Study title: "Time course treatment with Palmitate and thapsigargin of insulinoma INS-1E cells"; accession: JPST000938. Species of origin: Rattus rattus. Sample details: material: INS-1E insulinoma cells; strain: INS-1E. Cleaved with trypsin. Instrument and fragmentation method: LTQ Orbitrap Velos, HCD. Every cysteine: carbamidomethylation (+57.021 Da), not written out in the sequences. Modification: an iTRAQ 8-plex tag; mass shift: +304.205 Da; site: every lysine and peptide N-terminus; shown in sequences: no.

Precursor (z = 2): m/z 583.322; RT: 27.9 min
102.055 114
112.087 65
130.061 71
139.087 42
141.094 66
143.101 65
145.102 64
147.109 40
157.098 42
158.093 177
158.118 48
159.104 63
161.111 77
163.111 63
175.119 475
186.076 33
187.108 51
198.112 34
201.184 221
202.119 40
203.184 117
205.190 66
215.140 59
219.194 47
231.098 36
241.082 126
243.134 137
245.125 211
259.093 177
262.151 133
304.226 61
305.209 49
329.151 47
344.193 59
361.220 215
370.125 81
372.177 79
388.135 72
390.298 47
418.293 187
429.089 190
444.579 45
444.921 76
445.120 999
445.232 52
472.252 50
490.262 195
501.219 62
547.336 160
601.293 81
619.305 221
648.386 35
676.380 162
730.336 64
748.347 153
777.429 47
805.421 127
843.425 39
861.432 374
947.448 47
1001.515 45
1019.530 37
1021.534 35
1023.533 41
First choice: LEEEVSR
Confidence: 50%
Also possible: IEEEVSR, probability 50%
Mass alone cannot separate the I and L versions.
Annotation under the best match:
y1 175.119
y2 262.151
y3 361.220
y4 490.262
y5 619.305
y6 748.347
b1 418.293
b2 547.336
b3 676.380
b4 805.421
y1-NH3 158.093
y2-NH3 245.125
y3-NH3 344.193
y4-H2O 472.252
y5-H2O 601.293
y6-H2O 730.336
a1 390.298
a3 648.386
a4 777.429
internal EEE-H2O 370.125
internal EEE 388.135
imm E 102.055
imm R-NH3 112.087
whole tag 305.209